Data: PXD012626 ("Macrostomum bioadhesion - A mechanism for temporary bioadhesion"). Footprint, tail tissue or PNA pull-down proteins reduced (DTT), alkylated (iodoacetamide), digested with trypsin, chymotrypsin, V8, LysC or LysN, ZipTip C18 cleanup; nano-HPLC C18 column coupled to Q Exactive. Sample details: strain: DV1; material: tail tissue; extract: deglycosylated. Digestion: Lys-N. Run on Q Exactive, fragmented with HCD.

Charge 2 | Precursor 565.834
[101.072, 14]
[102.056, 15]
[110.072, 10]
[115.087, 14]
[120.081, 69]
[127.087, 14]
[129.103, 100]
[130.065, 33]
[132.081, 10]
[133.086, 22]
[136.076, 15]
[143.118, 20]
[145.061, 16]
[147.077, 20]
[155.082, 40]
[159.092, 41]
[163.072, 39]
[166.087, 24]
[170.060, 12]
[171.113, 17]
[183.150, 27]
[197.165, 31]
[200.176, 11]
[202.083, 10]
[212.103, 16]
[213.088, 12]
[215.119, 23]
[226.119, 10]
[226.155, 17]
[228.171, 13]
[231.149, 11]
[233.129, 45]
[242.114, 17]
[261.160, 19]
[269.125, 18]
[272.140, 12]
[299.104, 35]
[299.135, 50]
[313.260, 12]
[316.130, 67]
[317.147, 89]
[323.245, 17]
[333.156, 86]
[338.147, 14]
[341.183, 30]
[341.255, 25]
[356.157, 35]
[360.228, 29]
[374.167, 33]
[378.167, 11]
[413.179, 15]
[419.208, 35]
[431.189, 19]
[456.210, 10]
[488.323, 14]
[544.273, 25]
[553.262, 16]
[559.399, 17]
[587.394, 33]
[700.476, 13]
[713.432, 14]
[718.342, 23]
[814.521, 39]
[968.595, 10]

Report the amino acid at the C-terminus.
Residue: glycine (G).

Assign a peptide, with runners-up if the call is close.
KVIFVLGGPGSG
Reliability: 99%
Runners-up: none found

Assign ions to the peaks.
| m/z | ion |
|---|---|
| 120.081 | imm(F) |
| 145.061 | y2-18 |
| 163.072 | y2 |
| 200.176 | a2 |
| 202.083 | y3-18 |
| 212.103 | int. GGP |
| 228.171 | b2 |
| 242.114 | int. PGS |
| 269.125 | int. GGPG |
| 299.135 | y4-18 |
| 313.260 | a3 |
| 317.147 | y4 |
| 323.245 | b3-18 |
| 341.255 | b3 |
| 356.157 | y5-18 |
| 360.228 | int. VIF |
| 374.167 | y5 |
| 413.179 | y6-18 |
| 431.189 | y6 |
| 488.323 | b4 |
| 544.273 | y7 |
| 559.399 | a5 |
| 587.394 | b5 |
| 700.476 | b6 |
| 814.521 | b8 |
| 968.595 | b10 |